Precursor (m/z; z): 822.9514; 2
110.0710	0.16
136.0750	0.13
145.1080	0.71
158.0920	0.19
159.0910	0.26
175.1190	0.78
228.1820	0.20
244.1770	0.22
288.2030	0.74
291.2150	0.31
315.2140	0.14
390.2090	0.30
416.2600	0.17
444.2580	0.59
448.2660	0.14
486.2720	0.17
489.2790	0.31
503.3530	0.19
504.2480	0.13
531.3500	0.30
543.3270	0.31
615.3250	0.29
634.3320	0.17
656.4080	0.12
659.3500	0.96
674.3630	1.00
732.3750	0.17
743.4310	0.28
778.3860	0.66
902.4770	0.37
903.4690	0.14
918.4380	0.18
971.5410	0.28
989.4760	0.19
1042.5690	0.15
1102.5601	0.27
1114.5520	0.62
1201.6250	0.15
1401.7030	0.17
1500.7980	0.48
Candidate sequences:
* [iTRAQ4plex]-VAEVLAGEGHLYSR (prob. 0.90)
Mass error: +7.9 ppm | Matched intensity: 36% | Bond coverage: 8 of 13 | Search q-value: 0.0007 | Protein: Fatty acid synthase (Fasn, P19096) | Position in protein: 1237-1250 | Taxon: Mus musculus | Measured neutral mass: 1643.888 Da | Order not shown by the fragments: G7-E8, G9-S13
Annotated peaks: 175.1190 y1; 145.1080 tag ion; 444.2580 b3; 543.3270 b4; 1102.5601 y10; 244.1770 b1; 158.0920 y1-NH3; 989.4760 y9; 918.4380 y8; 416.2600 a3; 1401.7030 y13; 732.3750 y6; 110.0710 immonium H; 1201.6250 y11; 315.2140 b2; 136.0750 immonium Y; 656.4080 b5

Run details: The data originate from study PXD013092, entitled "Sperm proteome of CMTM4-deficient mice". Taxon: Mus musculus. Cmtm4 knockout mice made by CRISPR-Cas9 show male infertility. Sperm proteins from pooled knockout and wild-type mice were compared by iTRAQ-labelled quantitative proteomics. Sample details: material: sperm; itraq mix: Cmtm4 knockout and wild type. Proteins were subjected to digestion with trypsin. Source instrument: Q Exactive.